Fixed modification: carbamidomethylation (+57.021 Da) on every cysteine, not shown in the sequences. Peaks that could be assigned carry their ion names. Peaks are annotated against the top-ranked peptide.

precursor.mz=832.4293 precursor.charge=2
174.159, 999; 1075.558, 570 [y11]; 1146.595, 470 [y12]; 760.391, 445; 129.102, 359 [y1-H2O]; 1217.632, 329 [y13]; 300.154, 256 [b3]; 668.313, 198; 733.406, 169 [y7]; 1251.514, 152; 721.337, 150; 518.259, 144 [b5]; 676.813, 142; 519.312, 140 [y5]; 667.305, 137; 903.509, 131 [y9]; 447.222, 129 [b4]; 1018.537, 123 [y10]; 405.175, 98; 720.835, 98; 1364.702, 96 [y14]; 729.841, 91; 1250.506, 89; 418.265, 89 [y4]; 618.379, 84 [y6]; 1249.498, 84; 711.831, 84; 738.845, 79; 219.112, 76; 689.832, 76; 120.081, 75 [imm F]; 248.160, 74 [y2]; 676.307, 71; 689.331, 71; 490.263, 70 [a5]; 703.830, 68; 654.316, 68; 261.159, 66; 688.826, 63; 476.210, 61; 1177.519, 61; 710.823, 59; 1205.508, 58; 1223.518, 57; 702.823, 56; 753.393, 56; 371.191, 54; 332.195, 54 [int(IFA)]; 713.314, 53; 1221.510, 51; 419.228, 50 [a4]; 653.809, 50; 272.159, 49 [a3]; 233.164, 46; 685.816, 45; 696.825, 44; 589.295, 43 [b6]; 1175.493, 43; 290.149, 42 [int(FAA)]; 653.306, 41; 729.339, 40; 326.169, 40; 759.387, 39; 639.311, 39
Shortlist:
* ADIFAAGDAVDVTGITK, 99%
Modified residues: none
Formula: C73H118N18O26
Monoisotopic mass: 1662.8465 Da
Explained intensity: 45%
Bonds covered: 11 of 16
Order not shown by the fragments: A1-I3, A9-V10, G14-I15, T16-K17

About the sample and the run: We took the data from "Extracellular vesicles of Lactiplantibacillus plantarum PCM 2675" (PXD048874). Sample conditions: organism: Lactiplantibacillus plantarum; strain: PCM 2675; material: extracellular vesicles; medium: MRS agar. The sample was digested using trypsin. What were the spectra measured on? Q Exactive HF.